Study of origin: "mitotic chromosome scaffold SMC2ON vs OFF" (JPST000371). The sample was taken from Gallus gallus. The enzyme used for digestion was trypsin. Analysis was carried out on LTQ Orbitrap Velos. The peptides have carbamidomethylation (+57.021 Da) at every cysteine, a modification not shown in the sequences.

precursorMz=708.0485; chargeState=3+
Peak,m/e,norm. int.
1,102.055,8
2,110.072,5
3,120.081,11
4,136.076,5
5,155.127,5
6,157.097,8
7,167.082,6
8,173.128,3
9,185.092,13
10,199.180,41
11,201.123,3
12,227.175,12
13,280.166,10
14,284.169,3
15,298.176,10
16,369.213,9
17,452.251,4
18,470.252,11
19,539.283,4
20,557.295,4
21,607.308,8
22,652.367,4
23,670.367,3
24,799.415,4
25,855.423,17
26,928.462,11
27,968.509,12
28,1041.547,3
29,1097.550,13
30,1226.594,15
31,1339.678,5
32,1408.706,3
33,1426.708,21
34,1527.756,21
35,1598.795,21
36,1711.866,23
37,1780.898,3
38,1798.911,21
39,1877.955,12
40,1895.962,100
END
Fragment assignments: y1 +K(+8) (155.127); y2 +E (284.169); y3 +W (470.252); y4 +H (607.308); y6 +FT (855.423); y7 +I (968.509); y8 +E (1097.550); y9 +E (1226.594); y10 +L (1339.678); y11 +S (1426.708); y12 +T (1527.756); y13 +A (1598.795); y14 +L (1711.866); y15 +S (1798.911); y16 +P (1895.962); b2 +LL (227.175); y11-H2O (1408.706); y15-H2O (1780.898); y16-H2O (1877.955); a2 (199.180); int. PS-CO (157.097); int. PS-H2O (167.082); int. SL-CO (173.128); int. PS (185.092); int. SL (201.123); int. LPS-H2O (280.166); int. LPS (298.176); int. PSLA (369.213); int. PSLATS (557.295); immonium E (102.055); immonium H (110.072); immonium F (120.081)
Possible sequences:
- LLPSLATSLEEIFTHWEK(+8): near certain, 99%
Molecular formula: C93[13C]6H152N20[15N]2O29
Share of listed intensity explained: 92%
Cleavages seen: 15 of 17
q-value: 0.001
Observed mass: 2121.124 Da
Order taken from the database: F13-T14